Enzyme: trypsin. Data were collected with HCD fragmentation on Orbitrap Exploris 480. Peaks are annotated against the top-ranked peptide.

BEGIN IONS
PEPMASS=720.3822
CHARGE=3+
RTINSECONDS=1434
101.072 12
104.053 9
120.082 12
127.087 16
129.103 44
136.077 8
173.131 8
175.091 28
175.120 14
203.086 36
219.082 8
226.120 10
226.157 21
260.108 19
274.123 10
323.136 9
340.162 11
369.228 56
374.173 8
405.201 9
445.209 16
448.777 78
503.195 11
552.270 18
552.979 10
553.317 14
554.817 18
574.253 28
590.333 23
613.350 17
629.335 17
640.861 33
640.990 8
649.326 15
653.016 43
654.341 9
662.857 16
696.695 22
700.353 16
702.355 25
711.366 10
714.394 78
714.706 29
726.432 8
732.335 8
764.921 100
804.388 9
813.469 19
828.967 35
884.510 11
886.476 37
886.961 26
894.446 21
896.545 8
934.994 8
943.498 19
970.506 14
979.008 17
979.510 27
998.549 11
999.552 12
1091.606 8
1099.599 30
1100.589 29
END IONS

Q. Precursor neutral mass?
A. With 1.00728 as the proton mass, (m/z − 1.00728) × 3 = 2158.125 Da.

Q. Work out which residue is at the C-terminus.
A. Arginine (R).

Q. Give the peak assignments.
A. 175.120 y1, 896.545 y9, 448.777 y9^2, 554.817 y11^2, 590.333 y12^2, 640.861 y13^2, 714.394 y14^2, 764.921 y15^2, 828.967 y16^2, 886.476 y17^2, 943.498 y18^2, 629.335 y18^3, 653.016 y19^3, 696.695 y20^3, 203.086 b2, 274.123 b3, 503.195 b5, 732.335 b7, 1091.606 y11-17, 934.994 y18-17^2, 970.506 y19-17^2, 175.091 a2, 714.706 precursor-17^3, 104.053 imm(M), 120.082 imm(F)

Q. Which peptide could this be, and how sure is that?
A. AMANDKTFTAPDGGALRLPGR (prob. 0.90)
Probable second peptide in the scan: NPQTNASIMLPPR (2+), giving 340.162 b3, 369.228 y3, 613.350 y5, 726.432 y6, 813.469 y7, 884.510 y8, 998.549 y9, 1099.599 y10